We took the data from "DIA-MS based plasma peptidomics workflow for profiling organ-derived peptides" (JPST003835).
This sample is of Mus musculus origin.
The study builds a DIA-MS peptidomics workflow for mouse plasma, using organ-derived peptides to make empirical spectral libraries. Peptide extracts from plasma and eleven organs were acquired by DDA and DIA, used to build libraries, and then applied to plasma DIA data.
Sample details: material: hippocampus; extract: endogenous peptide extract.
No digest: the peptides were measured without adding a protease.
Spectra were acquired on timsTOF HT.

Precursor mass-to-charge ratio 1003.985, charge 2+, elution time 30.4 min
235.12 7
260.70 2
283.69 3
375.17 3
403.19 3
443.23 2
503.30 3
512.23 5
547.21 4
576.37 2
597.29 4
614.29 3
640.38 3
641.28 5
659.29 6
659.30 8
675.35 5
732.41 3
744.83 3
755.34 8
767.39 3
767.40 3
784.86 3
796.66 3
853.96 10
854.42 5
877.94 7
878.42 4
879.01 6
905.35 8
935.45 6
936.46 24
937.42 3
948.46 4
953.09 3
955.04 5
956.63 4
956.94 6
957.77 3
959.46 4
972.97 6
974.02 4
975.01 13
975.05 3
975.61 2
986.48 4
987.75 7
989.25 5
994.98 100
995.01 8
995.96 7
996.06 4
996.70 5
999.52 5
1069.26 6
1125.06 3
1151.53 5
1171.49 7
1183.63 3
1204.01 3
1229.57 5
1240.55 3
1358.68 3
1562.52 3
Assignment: HPYNFPEGNALTYIRNT (probable, 90%)
PTMs: none
Chemical formula: C91H131N25O27
Protein match: Polypeptide N-acetylgalactosaminyltransferase 16 (Galnt16, Q9JJ61)
Protein positions: 351-367
Taxon: Mus musculus
Precursor neutral mass: 2005.955 Da
Order not fixed by the main ion series: Y3-N4, P6-L11, T12-Y13, I14-T17
Peak identities:
  235.12 b2
  503.30 y4
  512.23 b4
  641.28 b5-18
  659.29 b5
  767.40 y6
  877.94 y15-18^2
  878.42 b15-18^2
  935.45 y16^2
  994.98 precursor-18^2